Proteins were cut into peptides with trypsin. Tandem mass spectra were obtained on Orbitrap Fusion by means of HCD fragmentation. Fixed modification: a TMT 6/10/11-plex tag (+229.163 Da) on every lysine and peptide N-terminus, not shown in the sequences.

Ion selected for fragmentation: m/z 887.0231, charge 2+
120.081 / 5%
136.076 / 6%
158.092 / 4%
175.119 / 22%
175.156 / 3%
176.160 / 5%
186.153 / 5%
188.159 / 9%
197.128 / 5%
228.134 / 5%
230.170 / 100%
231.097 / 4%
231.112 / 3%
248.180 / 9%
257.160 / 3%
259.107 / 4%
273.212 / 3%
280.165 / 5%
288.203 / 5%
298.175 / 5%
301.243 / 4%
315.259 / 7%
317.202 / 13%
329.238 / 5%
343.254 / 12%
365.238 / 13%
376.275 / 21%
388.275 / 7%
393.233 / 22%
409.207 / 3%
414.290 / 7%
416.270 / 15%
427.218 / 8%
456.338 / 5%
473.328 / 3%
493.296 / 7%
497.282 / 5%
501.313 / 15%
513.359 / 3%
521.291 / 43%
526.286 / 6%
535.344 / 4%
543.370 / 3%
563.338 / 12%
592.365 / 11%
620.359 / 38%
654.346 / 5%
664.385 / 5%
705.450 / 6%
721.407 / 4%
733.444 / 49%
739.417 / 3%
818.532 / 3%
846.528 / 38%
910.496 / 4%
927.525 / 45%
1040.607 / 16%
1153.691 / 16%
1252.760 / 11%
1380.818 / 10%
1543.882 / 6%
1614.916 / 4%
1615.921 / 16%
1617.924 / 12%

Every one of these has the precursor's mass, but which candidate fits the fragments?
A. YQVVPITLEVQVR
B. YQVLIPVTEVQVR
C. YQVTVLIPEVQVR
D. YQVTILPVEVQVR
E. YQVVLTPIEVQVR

YQVLIPVTEVQVR, choice B. In terms of matched b and y ions, the counts are 8 for A, 12 for B, 9 for C, 9 for D and 8 for E.

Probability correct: 99%
Fragment annotation: 230.17 intact tag | 733.44 b4 | 927.53 y8 | 521.29 b2 | 846.53 b5 | 620.36 b3 | 175.12 y1 | 393.23 b1 | 1153.69 y10 | 1040.61 y9 | 501.31 y4 | 365.24 a1 | 592.37 a3 | 1252.76 y11 | 1380.82 y12 | 427.22 int. PVTE | 493.30 a2 | 526.29 int. PVTEV | 136.08 immonium Y | 705.45 a4 | 298.18 int. PVT | 197.13 int. PV | 280.17 int. PVT-H2O | 228.13 int. QV | 654.35 int. PVTEVQ | 231.10 int. TE | 158.09 y1-NH3 | 910.50 y8-NH3 | 257.16 y2-NH3 | 818.53 a5